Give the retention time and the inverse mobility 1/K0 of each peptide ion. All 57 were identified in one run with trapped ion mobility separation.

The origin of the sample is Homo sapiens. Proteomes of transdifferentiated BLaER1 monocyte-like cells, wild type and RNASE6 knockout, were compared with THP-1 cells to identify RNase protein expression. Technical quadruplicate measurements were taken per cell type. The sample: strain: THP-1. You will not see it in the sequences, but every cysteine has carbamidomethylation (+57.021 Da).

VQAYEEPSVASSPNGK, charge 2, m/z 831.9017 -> 1/K0 1.034, RT 25.0 min
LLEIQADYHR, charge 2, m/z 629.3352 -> 1/K0 0.933, RT 34.6 min
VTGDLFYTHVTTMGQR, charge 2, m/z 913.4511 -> 1/K0 1.136, RT 55.5 min
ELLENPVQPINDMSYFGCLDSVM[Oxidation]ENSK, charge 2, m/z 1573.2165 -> 1/K0 1.451, RT 86.4 min
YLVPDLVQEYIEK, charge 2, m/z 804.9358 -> 1/K0 1.048, RT 85.7 min
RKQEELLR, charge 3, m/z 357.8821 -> 1/K0 0.707, RT 6.0 min
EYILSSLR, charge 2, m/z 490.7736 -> 1/K0 0.843, RT 50.2 min
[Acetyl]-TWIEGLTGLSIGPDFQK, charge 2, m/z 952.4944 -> 1/K0 1.119, RT 91.8 min
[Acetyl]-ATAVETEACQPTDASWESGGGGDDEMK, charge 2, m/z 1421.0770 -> 1/K0 1.374, RT 65.1 min
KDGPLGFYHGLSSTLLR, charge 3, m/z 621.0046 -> 1/K0 0.878, RT 68.6 min
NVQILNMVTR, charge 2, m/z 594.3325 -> 1/K0 0.891, RT 61.5 min
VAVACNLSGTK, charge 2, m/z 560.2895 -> 1/K0 0.865, RT 17.7 min
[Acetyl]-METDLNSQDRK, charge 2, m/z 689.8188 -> 1/K0 0.980, RT 22.2 min
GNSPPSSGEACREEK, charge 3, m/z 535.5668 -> 1/K0 0.782, RT 5.7 min
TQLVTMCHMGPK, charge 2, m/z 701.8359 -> 1/K0 1.002, RT 28.6 min
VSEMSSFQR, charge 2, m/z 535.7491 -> 1/K0 0.845, RT 19.7 min
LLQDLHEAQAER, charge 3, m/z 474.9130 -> 1/K0 0.753, RT 23.6 min
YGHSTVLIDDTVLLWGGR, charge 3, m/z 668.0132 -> 1/K0 0.857, RT 80.7 min
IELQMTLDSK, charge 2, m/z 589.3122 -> 1/K0 0.902, RT 53.5 min
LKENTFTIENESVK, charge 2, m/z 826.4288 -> 1/K0 1.059, RT 33.2 min
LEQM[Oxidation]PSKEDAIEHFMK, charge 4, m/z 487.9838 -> 1/K0 0.783, RT 39.5 min
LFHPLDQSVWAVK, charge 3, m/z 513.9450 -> 1/K0 0.794, RT 66.4 min
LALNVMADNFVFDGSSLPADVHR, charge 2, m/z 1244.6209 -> 1/K0 1.376, RT 85.0 min
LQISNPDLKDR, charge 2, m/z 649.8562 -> 1/K0 0.995, RT 26.2 min
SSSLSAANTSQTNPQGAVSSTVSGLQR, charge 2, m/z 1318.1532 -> 1/K0 1.341, RT 54.1 min
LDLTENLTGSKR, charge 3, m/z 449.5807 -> 1/K0 0.760, RT 55.3 min
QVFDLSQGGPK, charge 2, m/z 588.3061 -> 1/K0 0.876, RT 38.1 min
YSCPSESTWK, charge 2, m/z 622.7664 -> 1/K0 0.898, RT 22.6 min
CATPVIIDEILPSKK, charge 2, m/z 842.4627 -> 1/K0 1.103, RT 69.0 min
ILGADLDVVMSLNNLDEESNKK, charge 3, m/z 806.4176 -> 1/K0 1.027, RT 82.7 min
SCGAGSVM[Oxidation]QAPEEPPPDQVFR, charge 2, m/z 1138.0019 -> 1/K0 1.192, RT 47.6 min
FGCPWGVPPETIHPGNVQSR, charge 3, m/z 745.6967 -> 1/K0 0.915, RT 61.0 min
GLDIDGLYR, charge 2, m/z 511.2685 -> 1/K0 0.834, RT 57.9 min
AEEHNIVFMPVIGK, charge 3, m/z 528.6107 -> 1/K0 0.796, RT 63.8 min
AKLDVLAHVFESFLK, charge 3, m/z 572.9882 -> 1/K0 0.875, RT 88.8 min
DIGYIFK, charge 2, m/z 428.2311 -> 1/K0 0.766, RT 58.5 min
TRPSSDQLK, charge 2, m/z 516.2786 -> 1/K0 0.851, RT 4.2 min
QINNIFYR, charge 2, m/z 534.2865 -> 1/K0 0.878, RT 43.4 min
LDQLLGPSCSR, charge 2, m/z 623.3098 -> 1/K0 0.915, RT 32.8 min
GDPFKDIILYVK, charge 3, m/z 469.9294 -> 1/K0 0.746, RT 76.8 min
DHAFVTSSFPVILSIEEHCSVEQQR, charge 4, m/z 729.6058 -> 1/K0 0.944, RT 81.0 min
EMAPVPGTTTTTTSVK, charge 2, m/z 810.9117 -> 1/K0 1.043, RT 31.9 min
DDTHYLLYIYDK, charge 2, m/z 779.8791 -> 1/K0 1.042, RT 68.3 min
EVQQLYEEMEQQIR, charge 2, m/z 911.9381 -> 1/K0 1.096, RT 73.2 min
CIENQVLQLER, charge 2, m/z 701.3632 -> 1/K0 0.939, RT 54.1 min
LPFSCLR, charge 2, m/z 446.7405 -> 1/K0 0.806, RT 44.6 min
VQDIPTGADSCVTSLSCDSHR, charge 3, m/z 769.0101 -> 1/K0 0.929, RT 43.7 min
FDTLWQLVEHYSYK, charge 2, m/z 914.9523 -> 1/K0 1.148, RT 86.4 min
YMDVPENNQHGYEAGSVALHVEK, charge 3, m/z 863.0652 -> 1/K0 1.071, RT 44.4 min
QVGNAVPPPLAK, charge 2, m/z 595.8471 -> 1/K0 0.896, RT 29.7 min
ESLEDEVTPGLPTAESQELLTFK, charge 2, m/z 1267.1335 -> 1/K0 1.336, RT 84.5 min
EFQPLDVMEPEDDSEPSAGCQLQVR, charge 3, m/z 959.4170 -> 1/K0 0.974, RT 77.7 min
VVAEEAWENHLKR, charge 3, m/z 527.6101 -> 1/K0 0.792, RT 28.2 min
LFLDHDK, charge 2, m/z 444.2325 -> 1/K0 0.798, RT 17.5 min
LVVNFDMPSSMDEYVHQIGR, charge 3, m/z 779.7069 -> 1/K0 0.950, RT 82.2 min
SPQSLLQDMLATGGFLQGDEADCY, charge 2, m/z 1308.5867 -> 1/K0 1.354, RT 95.3 min
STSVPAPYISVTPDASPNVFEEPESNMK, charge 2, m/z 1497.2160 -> 1/K0 1.409, RT 78.7 min